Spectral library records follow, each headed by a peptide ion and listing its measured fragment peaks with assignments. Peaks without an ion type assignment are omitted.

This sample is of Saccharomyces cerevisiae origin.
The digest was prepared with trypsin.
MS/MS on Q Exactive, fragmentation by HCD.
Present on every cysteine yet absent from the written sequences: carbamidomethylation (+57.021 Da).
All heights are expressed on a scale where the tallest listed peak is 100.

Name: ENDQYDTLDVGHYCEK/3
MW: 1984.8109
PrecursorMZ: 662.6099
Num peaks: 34
147.112 20 y_1+
199.071 17 internal DT-H2O
216.097 30 a_2+
217.081 22 internal DT
226.081 50 b_2-H2O+
227.066 11 b_2-NH3+
244.092 33 b_2+
251.102 13 internal YD-CO
258.143 18 y_2-H2O+
276.155 12 y_2+
279.096 25 internal YD
312.154 10 internal DTL-H2O
330.165 21 internal DTL
341.108 60 b_3-H2O+
358.134 22 internal NDQ
362.134 14 internal YDT-H2O
380.145 15 internal YDT
436.184 32 y_3+
445.191 14 internal DTLD
446.702 23 y_7++
469.168 15 b_4-H2O+
504.215 31 y_8++
560.758 24 y_9++
599.245 48 y_4+
611.279 35 y_10++
659.789 12 y_11-H2O++
668.793 40 y_11++
736.306 24 y_5+
750.325 22 y_12++
793.326 100 y_6+
805.837 12 y_13-NH3++
892.390 54 y_7+
1120.505 21 y_9+
1336.578 12 y_11+
Conf.: 0.99

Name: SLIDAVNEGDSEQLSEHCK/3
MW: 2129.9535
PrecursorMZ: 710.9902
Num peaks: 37
147.112 4 y_1+
159.075 4 internal DA-CO
171.112 8 internal AV
173.128 100 a_2+
187.070 9 internal DA
201.123 46 b_2+
214.117 6 internal VN
226.080 5 internal NE-H2O
229.119 20 internal ID
244.092 9 internal NE
286.139 7 internal DAV
298.093 4 internal HC
300.155 22 internal IDA
307.140 17 y_2+
387.182 4 y_6++
416.138 5 internal NEGD
444.201 22 y_3+
573.244 8 y_4+
645.266 7 y_11++
660.278 33 y_5+
700.787 5 y_12-H2O++
701.276 5 y_12-NH3++
758.304 5 y_13-NH3++
766.815 17 y_13++
773.362 18 y_6+
816.342 9 y_14++
851.865 8 y_15++
884.397 8 y_7-NH3+
901.409 13 y_7+
909.389 10 y_16++
1030.468 7 y_8+
1117.483 19 y_9+
1232.543 8 y_10+
1272.528 5 y_11-NH3+
1289.526 32 y_11+
1418.605 9 y_12+
1532.651 14 y_13+
Conf.: 0.99